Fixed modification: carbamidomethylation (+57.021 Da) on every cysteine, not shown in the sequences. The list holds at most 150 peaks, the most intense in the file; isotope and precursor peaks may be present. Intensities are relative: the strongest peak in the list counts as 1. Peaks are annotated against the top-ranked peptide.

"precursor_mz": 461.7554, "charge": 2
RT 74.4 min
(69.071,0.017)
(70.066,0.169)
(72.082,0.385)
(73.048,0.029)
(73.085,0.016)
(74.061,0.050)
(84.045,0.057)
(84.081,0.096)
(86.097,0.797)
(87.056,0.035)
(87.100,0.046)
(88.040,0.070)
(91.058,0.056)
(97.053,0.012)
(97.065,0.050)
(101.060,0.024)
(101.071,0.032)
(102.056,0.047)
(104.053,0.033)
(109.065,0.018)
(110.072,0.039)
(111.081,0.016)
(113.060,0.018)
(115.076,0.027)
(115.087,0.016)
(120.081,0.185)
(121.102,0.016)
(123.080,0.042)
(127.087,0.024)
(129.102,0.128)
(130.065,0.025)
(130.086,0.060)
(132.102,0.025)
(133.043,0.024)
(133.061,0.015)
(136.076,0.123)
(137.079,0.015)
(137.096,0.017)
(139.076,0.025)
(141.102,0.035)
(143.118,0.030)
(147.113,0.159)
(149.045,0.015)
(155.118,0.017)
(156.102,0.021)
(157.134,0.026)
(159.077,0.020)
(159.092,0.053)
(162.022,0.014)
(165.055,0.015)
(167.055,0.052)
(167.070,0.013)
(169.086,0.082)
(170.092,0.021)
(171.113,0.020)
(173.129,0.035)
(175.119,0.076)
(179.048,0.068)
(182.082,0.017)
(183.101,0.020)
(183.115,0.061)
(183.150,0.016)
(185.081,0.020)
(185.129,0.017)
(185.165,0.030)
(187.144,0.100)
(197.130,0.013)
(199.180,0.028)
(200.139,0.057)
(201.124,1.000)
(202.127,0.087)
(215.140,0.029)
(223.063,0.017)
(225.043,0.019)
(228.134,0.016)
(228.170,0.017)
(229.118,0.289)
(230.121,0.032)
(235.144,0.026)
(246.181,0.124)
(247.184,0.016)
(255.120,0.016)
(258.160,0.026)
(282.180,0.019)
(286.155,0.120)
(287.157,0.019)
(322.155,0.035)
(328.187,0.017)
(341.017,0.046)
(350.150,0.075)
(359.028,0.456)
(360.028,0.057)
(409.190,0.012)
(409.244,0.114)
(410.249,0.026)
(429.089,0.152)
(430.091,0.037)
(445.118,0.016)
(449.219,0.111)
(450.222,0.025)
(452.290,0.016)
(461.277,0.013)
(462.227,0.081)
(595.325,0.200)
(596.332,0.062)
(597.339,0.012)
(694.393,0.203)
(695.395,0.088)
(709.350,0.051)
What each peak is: 72.082 imm V, 73.085 imm V isotope, 84.081 imm K-NH3, 86.097 imm L/I, 87.100 imm L/I isotope, 88.040 a1+, 129.102 y1-H2O+, 130.086 y1-NH3+, 136.076 imm Y, 137.079 imm Y isotope, 147.113 y1+, 159.092 imm W, 201.124 a2+, 202.127 a2+ isotope, 228.170 y2-H2O+, 229.118 b2+, 230.121 b2+ isotope, 246.181 y2+, 247.184 y2+ isotope, 258.160 internal-VW-CO, 286.155 internal-VW, 287.157 internal-VW isotope, 322.155 internal-WY-CO, 328.187 b3+, 350.150 internal-WY, 409.244 y3+, 410.249 y3+ isotope, 449.219 internal-VWY, 450.222 internal-VWY isotope, 595.325 y4+, 596.332 y4+ isotope, 597.339 y4+ 2nd isotope, 694.393 y5+, 695.395 y5+ isotope
Sequence: DLVWYVK
Probability: 0.99
Not ruled out: nothing close
Mods: none | Formula: C46H67N9O11 | Monoisotopic mass: 921.4960 Da | Precursor error: +0.3 ppm | Matched intensity: 59% | Backbone bonds with an ion: 5 of 6 | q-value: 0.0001 | Protein: Ribokinase (GL50803_0015297, A8B6Y7) | Taxon: Giardia intestinalis | Precursor neutral mass: 921.496 Da

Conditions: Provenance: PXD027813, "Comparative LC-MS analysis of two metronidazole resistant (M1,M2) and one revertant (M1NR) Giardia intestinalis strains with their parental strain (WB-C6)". Source organism: Giardia lamblia ATCC 50803. Recorded for this sample: material: trophozoite cells; medium: TYI-S-33; strain: WB-C6; genotype: parental, metronidazole sensitive. enzyme=trypsin. Instrument: Q Exactive Plus; fragmentation: HCD.